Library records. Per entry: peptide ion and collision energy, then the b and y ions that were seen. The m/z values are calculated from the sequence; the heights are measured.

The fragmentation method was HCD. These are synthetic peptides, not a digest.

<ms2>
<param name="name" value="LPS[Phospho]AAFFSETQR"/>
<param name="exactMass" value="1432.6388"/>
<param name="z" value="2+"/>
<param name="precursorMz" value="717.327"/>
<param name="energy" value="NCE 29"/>
<mz>1223.51 1056.51 985.47 914.44 767.37 667.29 660.78 620.30 533.27 520.22 449.18 404.23 378.14 303.18 211.14 175.12</mz>
<int>23 21 42 98 80 8 100 53 12 23 4 13 13 4 17 10</int>
<assignment>"y10" "y9" "y8" "y7" "y6" "b6" "y11++" "y5" "y4" "b5" "b4" "y3" "b3" "y2" "b2" "y1"</assignment>
</ms2>

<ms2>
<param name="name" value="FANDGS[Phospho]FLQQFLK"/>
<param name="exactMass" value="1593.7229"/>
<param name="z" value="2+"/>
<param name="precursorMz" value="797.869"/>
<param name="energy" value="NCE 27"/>
<mz>1376.62 1262.58 1147.55 923.53 776.47 724.33 688.82 663.38 535.32 448.18 407.27 333.16 260.20 219.11 147.11</mz>
<int>39 44 74 49 100 22 51 97 94 60 73 54 58 88 98</int>
<assignment>"y11" "y10" "y9" "y7" "y6" "y12++" "y11++" "y5" "y4" "b4" "y3" "b3" "y2" "b2" "y1"</assignment>
</ms2>

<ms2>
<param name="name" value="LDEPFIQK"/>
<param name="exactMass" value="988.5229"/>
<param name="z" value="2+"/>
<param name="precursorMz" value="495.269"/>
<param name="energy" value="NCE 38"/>
<mz>876.45 761.42 632.38 535.32 388.26 275.17 229.12 147.11</mz>
<int>16 12 51 18 35 36 56 100</int>
<assignment>"y7" "y6" "y5" "y4" "y3" "y2" "b2" "y1"</assignment>
</ms2>

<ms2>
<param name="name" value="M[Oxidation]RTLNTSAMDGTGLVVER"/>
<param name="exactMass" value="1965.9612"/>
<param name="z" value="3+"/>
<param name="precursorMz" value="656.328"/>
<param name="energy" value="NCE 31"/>
<mz>1465.68 1352.59 1147.58 1137.50 1076.54 1022.48 945.50 910.47 891.44 830.47 820.40 773.45 733.37 725.35 672.40 632.32 615.38 574.29 569.26 518.28 511.74 502.30 446.22 410.70 403.23 367.19 316.66 304.16 175.12</mz>
<int>4 5 17 8 35 12 92 4 96 89 26 27 24 4 100 33 26 5 5 15 6 64 9 8 39 13 6 14 35</int>
<assignment>"b14" "b13" "y11" "b10" "y10" "b9" "y9" "y17++" "b8" "y8" "b7" "y7" "b6" "y14++" "y6" "b5" "y5" "y11++" "b10++" "b4" "b9++" "y4" "b8++" "b7++" "y3" "b6++" "b5++" "y2" "y1"</assignment>
</ms2>

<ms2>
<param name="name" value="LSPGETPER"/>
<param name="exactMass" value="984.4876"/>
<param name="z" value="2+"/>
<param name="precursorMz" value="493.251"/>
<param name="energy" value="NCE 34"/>
<mz>872.41 785.38 688.33 631.30 502.26 436.71 401.21 393.19 201.12 175.12</mz>
<int>3 33 55 14 18 4 13 100 7 6</int>
<assignment>"y8" "y7" "y6" "y5" "y4" "y8++" "y3" "y7++" "b2" "y1"</assignment>
</ms2>

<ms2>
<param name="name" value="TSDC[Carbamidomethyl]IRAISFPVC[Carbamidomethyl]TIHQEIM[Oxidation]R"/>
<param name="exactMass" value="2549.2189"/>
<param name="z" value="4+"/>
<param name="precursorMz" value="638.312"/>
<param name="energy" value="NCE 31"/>
<mz>1203.56 1151.55 1043.53 1004.48 942.48 917.45 909.46 829.40 817.39 817.06 804.88 804.37 788.05 773.88 749.71 733.33 700.34 696.37 692.34 674.34 658.67 651.82 624.81 602.28 576.28 564.28 545.27 522.27 516.26 502.75 471.74 467.23 435.24 415.20 402.69 367.17 322.15 304.11 189.09 175.12</mz>
<int>12 17 12 22 10 9 4 40 80 31 3 25 57 11 14 7 100 8 34 3 6 29 4 47 4 13 3 8 4 3 5 37 9 27 9 4 4 4 40 24</int>
<assignment>"y9" "b10" "y8" "b9" "y7" "b8" "y15++" "y6" "y13++" "y20+++" "b14++" "b7" "y19+++" "y12++" "y18+++" "b6" "y11++" "y17+++" "y5" "b12++" "y16+++" "y10++" "b11++" "y9++" "b10++" "y4" "y13+++" "y8++" "y12+++" "b9++" "y7++" "y11+++" "y3" "y6++" "b7++" "b6++" "y2" "b3" "b2" "y1"</assignment>
</ms2>

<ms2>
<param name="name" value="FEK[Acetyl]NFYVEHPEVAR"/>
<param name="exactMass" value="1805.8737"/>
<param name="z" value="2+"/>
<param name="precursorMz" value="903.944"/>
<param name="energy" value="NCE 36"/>
<mz>1530.77 1360.66 1246.62 1099.55 936.49 837.42 708.38 571.32 561.27 447.22 345.22 277.12 246.16 175.12</mz>
<int>5 37 40 80 53 50 87 100 13 35 20 12 6 23</int>
<assignment>"y12" "y11" "y10" "y9" "y8" "y7" "y6" "y5" "b4" "b3" "y3" "b2" "y2" "y1"</assignment>
</ms2>

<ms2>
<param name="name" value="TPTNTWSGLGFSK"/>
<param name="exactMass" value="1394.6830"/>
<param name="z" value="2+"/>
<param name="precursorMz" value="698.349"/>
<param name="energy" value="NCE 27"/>
<mz>1294.64 1197.59 1162.55 1096.54 1015.48 982.50 958.46 881.45 788.36 701.33 695.37 647.82 608.34 599.30 551.32 515.25 438.23 414.20 381.21 300.16 234.14 199.11 147.11</mz>
<int>3 46 5 38 5 41 5 60 3 5 57 100 23 9 5 19 29 22 9 13 31 38 12</int>
<assignment>"y12" "y11" "b11" "y10" "b10" "y9" "b9" "y8" "b7" "b6" "y7" "y12++" "y6" "y11++" "y5" "b5" "y4" "b4" "y3" "b3" "y2" "b2" "y1"</assignment>
</ms2>

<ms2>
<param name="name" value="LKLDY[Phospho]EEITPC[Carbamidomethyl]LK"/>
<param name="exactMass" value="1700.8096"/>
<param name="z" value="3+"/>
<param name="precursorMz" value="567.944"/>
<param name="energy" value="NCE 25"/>
<mz>1084.50 971.41 860.45 842.37 794.87 731.41 721.82 713.33 618.33 593.28 517.28 486.21 470.30 421.69 420.23 357.17 309.67 259.14 242.19 147.11</mz>
<int>17 63 3 18 3 22 4 8 66 18 100 13 4 8 4 3 15 14 9 4</int>
<assignment>"b8" "b7" "y7" "b6" "y12++" "y6" "b11++" "b5" "y5" "b9++" "y4" "b7++" "b4" "b6++" "y3" "b5++" "y5++" "y4++" "b2" "y1"</assignment>
</ms2>

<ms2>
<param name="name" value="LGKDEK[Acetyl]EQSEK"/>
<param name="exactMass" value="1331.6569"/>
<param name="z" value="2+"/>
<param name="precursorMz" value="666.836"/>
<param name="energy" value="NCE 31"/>
<mz>1219.58 1186.56 1162.56 1057.52 1034.46 970.48 919.44 842.43 790.39 713.38 620.29 610.29 593.78 581.78 543.28 529.26 491.25 485.75 414.23 363.19 299.21 276.16 171.11 147.11</mz>
<int>8 8 5 4 73 7 25 9 23 11 21 100 1 70 11 2 17 1 19 24 8 8 3 20</int>
<assignment>"y10" "b10" "y9" "b9" "y8" "b8" "y7" "b7" "y6" "b6" "y5" "y10++" "b10++" "y9++" "b5" "b9++" "y4" "b8++" "b4" "y3" "b3" "y2" "b2" "y1"</assignment>
</ms2>